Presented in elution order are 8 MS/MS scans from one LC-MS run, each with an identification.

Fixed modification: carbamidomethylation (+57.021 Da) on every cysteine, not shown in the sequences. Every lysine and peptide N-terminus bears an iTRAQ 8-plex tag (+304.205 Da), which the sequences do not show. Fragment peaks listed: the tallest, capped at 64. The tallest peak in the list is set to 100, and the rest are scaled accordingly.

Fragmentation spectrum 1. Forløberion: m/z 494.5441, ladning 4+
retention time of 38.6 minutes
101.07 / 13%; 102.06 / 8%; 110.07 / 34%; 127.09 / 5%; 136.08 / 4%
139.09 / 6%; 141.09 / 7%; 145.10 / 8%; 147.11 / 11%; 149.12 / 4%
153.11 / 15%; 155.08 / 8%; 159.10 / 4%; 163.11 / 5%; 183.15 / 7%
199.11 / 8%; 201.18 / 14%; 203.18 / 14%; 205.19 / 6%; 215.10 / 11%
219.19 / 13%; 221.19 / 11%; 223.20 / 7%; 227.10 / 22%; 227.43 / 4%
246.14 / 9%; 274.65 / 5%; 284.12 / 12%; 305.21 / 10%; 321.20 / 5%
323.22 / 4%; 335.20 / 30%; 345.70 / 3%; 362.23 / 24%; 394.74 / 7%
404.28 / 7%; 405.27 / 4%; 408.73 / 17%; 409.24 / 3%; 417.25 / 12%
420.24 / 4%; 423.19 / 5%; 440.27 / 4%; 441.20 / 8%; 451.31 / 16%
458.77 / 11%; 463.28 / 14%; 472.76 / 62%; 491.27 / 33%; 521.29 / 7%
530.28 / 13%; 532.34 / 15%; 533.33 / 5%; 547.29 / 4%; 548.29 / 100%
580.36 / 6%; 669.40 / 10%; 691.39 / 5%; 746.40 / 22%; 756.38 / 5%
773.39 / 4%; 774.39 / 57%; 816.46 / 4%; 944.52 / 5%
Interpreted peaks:
* 101.07 = Imm-Q
* 102.06 = Imm-E
* 110.07 = Imm-H
* 305.21 = tag ion
* 335.20 = b3++
* 345.70 = y3-H2O++
* 404.28 = b1
* 408.73 = b4++
* 451.31 = y1
* 472.76 = b5++
* 521.29 = b6++
* 532.34 = b2
* 580.36 = y2
* 669.40 = b3
* 691.39 = y3-NH3
* 816.46 = b4
* 944.52 = b5
Possible sequences:
1. VQHFQPLLQEK (0.99)
PTMs: only the fixed ones | Molecular formula: C77[13C]14H147N23[15N]2O23 | Bond coverage: 8 of 10 | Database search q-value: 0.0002 | Stretches of unproven order: L7-Q9

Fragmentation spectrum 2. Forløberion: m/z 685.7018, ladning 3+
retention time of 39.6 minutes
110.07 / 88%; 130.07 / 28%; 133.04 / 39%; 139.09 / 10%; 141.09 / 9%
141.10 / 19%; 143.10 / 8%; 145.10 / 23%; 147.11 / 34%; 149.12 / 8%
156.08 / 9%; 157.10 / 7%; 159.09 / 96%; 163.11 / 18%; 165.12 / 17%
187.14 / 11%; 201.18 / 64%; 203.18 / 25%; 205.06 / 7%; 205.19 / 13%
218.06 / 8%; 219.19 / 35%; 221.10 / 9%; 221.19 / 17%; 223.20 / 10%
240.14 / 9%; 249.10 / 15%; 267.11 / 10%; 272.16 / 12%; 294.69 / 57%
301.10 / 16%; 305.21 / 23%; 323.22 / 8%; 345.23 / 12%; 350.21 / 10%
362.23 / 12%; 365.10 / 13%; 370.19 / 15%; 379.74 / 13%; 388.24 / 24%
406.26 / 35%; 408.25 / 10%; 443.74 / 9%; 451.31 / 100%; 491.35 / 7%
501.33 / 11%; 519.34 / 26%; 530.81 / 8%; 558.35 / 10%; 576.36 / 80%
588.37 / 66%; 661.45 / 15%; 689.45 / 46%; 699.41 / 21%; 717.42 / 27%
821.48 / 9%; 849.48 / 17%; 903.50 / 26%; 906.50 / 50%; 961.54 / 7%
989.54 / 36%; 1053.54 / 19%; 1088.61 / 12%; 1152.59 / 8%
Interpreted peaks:
* 110.07 = Imm-H
* 133.04 = Imm-C(cam)
* 159.09 = Imm-W
* 205.06 = internal GM(+15.99)
* 218.06 = internal CG
* 249.10 = internal EH-H2O
* 267.11 = internal EH
* 294.69 = y2++
* 305.21 = tag ion
* 350.21 = y3-H2O++
* 365.10 = internal CGM(+15.99)
* 406.26 = b1
* 443.74 = y4-NH3++
* 451.31 = y1
* 491.35 = a2
* 501.33 = b2-H2O
* 519.34 = b2
* 558.35 = b3-H2O
* 576.36 = b3
* 588.37 = y2
* 661.45 = a4
* 689.45 = b4
* 699.41 = y3-H2O
* 717.42 = y3
* 821.48 = a5
* 849.48 = b5
* 903.50 = y4
* 906.50 = b6
* 989.54 = b7-CH4SO
* 1053.54 = b7
* 1088.61 = b8-CH4SO
* 1152.59 = b8
Possible sequences:
1. TLGLCGM(+15.99)VWEHK (0.99)
PTMs: oxidation on M7 | Molecular formula: C77[13C]14H147N23[15N]2O24S2 | Bond coverage: 11 of 11 | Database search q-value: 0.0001 | Stretches of unproven order: none

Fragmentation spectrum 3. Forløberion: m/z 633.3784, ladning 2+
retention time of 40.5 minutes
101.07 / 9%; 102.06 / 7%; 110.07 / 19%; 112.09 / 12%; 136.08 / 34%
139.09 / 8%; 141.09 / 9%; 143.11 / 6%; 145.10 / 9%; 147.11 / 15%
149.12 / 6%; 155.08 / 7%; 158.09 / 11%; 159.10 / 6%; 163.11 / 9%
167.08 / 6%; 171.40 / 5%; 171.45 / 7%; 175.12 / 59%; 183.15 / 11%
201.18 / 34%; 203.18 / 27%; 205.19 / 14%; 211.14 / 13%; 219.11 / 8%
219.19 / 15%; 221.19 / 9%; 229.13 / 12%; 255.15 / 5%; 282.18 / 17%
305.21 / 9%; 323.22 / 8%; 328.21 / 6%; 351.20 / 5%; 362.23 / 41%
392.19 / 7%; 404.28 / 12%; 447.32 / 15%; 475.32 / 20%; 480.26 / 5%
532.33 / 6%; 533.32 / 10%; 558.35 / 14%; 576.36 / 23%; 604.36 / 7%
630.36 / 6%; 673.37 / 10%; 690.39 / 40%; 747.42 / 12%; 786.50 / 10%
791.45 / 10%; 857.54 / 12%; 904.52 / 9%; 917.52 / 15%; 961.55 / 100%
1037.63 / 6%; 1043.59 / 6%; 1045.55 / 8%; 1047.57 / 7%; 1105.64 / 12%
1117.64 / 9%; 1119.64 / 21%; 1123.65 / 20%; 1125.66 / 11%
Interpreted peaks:
* 112.09 = Imm-R-NH3
* 136.08 = Imm-Y
* 158.09 = y1-NH3
* 175.12 = y1
* 229.13 = y2-NH3
* 282.18 = internal PLA
* 305.21 = tag ion
* 362.23 = b1
* 392.19 = y3-NH3
* 447.32 = a2
* 475.32 = b2
* 480.26 = y4
* 558.35 = b3-H2O
* 576.36 = b3
* 673.37 = y6-NH3
* 690.39 = y6
* 786.50 = b5
* 791.45 = y7
* 857.54 = b6
* 904.52 = y8
Possible sequences:
1. GLTPLAYAR (0.99)
PTMs: only the fixed ones | Molecular formula: C51[13C]7H96N15[15N]O15 | Bond coverage: 6 of 8 | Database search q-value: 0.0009 | Stretches of unproven order: P4-L5, Y7-A8

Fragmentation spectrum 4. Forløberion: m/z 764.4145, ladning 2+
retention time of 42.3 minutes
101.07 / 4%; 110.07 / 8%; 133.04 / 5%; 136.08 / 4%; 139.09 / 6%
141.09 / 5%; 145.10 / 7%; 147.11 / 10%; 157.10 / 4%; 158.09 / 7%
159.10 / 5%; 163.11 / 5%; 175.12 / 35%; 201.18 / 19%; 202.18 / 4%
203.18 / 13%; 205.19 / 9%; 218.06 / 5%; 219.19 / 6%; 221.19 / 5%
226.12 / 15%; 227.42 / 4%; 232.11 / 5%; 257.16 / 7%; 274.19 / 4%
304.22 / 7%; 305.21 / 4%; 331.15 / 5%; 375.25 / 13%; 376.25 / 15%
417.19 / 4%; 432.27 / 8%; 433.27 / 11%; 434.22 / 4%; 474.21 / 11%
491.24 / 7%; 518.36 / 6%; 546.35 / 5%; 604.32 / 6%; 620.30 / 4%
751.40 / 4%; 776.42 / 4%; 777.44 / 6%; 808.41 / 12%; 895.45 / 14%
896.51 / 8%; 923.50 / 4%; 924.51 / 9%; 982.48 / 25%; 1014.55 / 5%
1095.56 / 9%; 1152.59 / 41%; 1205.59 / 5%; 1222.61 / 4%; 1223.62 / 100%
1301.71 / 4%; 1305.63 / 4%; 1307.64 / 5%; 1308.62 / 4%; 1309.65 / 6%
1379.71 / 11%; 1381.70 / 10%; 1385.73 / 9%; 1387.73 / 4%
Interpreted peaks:
* 133.04 = Imm-C(cam)
* 158.09 = y1-NH3
* 175.12 = y1
* 257.16 = y2-NH3
* 274.19 = y2
* 331.15 = internal IGC
* 376.25 = b1
* 417.19 = y3-NH3
* 433.27 = b2
* 434.22 = y3
* 474.21 = y4-NH3
* 491.24 = y4
* 518.36 = a3
* 546.35 = b3
* 604.32 = y5
* 751.40 = y6
* 777.44 = b6
* 808.41 = y7
* 895.45 = y8
* 896.51 = a7
* 924.51 = b7
* 982.48 = y9
* 1095.56 = y10
* 1152.59 = y11
Possible sequences:
1. AGLSSGFIGCVR (0.99)
PTMs: only the fixed ones | Molecular formula: C59[13C]7H110N19[15N]O19S | Bond coverage: 11 of 11 | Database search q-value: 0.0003 | Stretches of unproven order: none

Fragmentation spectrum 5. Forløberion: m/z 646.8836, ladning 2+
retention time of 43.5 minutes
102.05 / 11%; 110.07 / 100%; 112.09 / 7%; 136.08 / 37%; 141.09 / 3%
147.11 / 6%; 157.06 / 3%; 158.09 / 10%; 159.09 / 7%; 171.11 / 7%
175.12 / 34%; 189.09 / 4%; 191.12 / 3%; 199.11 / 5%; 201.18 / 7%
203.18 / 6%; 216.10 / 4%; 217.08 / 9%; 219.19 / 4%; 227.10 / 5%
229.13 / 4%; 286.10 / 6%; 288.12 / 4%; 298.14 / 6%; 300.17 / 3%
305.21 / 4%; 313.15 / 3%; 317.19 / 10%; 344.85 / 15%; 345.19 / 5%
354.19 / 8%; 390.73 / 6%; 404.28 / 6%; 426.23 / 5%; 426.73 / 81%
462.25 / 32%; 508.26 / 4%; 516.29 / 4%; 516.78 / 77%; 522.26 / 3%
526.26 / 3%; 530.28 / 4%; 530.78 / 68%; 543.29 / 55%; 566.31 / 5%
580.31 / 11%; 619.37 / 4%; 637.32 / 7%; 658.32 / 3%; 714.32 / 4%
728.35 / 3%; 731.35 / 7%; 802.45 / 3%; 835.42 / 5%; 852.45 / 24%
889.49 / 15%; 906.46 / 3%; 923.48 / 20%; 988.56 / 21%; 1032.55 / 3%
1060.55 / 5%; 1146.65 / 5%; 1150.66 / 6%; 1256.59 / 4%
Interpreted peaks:
* 112.09 = Imm-R-NH3
* 158.09 = y1-NH3
* 159.09 = Imm-W
* 175.12 = y1
* 404.28 = b1
* 619.37 = b3
* 802.45 = y6
* 889.49 = y7
Possible sequences:
1. VSQVTWLR (0.90)
PTMs: only the fixed ones | Molecular formula: C52[13C]7H97N16[15N]O15 | Bond coverage: 4 of 7 | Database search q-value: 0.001 | Stretches of unproven order: V4-L7

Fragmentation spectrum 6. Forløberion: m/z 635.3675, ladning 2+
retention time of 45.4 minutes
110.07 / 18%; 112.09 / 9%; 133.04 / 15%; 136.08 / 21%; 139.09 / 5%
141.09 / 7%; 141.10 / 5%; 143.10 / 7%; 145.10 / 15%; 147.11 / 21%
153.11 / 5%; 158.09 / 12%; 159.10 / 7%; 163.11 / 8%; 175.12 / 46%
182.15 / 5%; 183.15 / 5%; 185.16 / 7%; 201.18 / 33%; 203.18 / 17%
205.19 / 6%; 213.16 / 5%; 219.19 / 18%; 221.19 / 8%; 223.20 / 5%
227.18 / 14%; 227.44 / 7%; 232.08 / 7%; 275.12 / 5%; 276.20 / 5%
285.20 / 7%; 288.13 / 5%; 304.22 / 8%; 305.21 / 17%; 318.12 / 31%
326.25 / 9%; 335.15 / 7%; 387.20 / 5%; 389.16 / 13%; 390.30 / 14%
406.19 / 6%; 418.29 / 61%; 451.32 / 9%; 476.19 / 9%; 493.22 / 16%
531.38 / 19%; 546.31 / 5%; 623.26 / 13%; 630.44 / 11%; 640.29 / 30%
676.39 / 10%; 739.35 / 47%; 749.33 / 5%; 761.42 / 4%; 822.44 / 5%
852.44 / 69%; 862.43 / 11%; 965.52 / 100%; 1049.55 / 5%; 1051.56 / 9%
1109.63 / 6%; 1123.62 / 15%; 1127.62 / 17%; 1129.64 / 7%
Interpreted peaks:
* 112.09 = Imm-R-NH3
* 133.04 = Imm-C(cam)
* 158.09 = y1-NH3
* 175.12 = y1
* 185.16 = internal IV-CO
* 213.16 = internal IV
* 232.08 = internal AC
* 318.12 = y2-NH3
* 335.15 = y2
* 389.16 = y3-NH3
* 390.30 = a1
* 406.19 = y3
* 418.29 = b1
* 476.19 = y4-NH3
* 493.22 = y4
* 531.38 = b2
* 623.26 = y5-NH3
* 630.44 = b3
* 640.29 = y5
* 739.35 = y6
* 852.44 = y7
Possible sequences:
1. IIVFSACR (0.99)
PTMs: only the fixed ones | Molecular formula: C50[13C]7H96N15[15N]O14S | Bond coverage: 7 of 7 | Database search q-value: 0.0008 | Stretches of unproven order: none

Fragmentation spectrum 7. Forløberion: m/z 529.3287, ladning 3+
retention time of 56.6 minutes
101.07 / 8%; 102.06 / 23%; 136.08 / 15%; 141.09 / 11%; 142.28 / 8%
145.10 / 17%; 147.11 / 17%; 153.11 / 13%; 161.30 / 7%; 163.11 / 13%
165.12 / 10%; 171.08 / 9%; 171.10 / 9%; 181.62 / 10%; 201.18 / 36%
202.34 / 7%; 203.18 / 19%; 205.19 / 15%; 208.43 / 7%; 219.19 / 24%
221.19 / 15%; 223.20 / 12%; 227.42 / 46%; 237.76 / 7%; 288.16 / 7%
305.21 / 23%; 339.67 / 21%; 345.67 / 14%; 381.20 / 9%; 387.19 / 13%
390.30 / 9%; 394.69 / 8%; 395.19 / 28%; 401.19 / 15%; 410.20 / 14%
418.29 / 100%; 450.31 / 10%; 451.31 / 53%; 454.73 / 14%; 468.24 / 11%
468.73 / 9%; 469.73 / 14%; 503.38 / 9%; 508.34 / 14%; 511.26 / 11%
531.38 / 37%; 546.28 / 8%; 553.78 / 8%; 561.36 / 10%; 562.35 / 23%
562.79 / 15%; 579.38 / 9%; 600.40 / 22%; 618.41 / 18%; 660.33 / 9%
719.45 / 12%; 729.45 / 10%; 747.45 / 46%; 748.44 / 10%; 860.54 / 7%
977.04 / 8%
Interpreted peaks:
* 101.07 = Imm-Q
* 102.06 = Imm-E
* 305.21 = tag ion
* 390.30 = a1
* 418.29 = b1
* 451.31 = y1
* 503.38 = a2
* 531.38 = b2
* 561.36 = y2-H2O
* 562.35 = y2-NH3
* 579.38 = y2
* 600.40 = b3-H2O
* 618.41 = b3
* 719.45 = a4
* 729.45 = b4-H2O
* 747.45 = b4
* 860.54 = b5
Possible sequences:
1. LISELFQK (0.99)
PTMs: only the fixed ones | Molecular formula: C60[13C]14H124N16[15N]2O19 | Bond coverage: 7 of 7 | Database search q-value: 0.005 | Stretches of unproven order: none

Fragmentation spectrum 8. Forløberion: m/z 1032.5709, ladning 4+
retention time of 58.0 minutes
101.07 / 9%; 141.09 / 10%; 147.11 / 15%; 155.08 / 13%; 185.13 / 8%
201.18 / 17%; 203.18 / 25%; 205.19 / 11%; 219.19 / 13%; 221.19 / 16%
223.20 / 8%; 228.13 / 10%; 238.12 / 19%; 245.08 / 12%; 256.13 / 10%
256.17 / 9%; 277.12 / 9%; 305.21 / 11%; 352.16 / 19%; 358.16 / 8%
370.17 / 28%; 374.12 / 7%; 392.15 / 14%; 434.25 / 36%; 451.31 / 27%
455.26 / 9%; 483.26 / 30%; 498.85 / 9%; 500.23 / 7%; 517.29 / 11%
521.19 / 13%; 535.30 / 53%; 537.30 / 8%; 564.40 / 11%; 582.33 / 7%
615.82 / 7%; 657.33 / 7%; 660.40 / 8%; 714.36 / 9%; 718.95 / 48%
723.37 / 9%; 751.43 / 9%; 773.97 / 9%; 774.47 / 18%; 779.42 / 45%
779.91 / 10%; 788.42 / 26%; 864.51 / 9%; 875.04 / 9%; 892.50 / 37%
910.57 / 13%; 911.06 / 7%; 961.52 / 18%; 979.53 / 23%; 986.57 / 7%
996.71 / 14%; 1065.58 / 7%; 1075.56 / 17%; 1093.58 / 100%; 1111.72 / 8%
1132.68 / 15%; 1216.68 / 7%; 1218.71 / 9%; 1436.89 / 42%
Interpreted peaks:
* 101.07 = Imm-Q
* 155.08 = internal PG
* 185.13 = internal IA
* 228.13 = internal NL
* 238.12 = internal PGT-H2O
* 245.08 = internal ED
* 256.13 = internal PGT
* 277.12 = internal FE
* 358.16 = internal DEI
* 370.17 = internal NPGT
* 374.12 = internal EDE
* 434.25 = b1
* 451.31 = y1
* 483.26 = internal PGTNL
* 498.85 = y3++
* 517.29 = b2-H2O
* 521.19 = internal FEDE
* 535.30 = b2
* 564.40 = y2
* 718.95 = y7++
* 751.43 = a4
* 773.97 = y8-H2O++
* 774.47 = y8-NH3++
* 779.42 = b4
* 864.51 = a5
* 875.04 = y10++
* 892.50 = b5
* 910.57 = y11++
* 961.52 = b6-H2O
* 979.53 = b6
* 986.57 = internal PEVDKL
* 996.71 = y3
* 1065.58 = a7
* 1075.56 = b7-H2O
* 1093.58 = b7
* 1111.72 = y4
* 1436.89 = y7
Possible sequences:
1. ETPFLSNPGTNLVFEDEIAALQPEVDKLK (0.90)
PTMs: only the fixed ones | Molecular formula: C166[13C]21H300N43[15N]3O57 | Bond coverage: 13 of 28 | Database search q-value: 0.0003 | Stretches of unproven order: P3-F4, P8-I18, A20-Q22, P23-V25

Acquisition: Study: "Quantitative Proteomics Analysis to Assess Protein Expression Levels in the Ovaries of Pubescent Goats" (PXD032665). This one is from Capra hircus. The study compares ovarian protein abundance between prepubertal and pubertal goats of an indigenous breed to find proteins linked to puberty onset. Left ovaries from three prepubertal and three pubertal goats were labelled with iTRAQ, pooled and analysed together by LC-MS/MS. Conditions of this sample: strain: Anhui white goat; material: ovary; itraq mix: prepubertal and pubertal ovaries. Digested with trypsin. Measured on Q Exactive HF.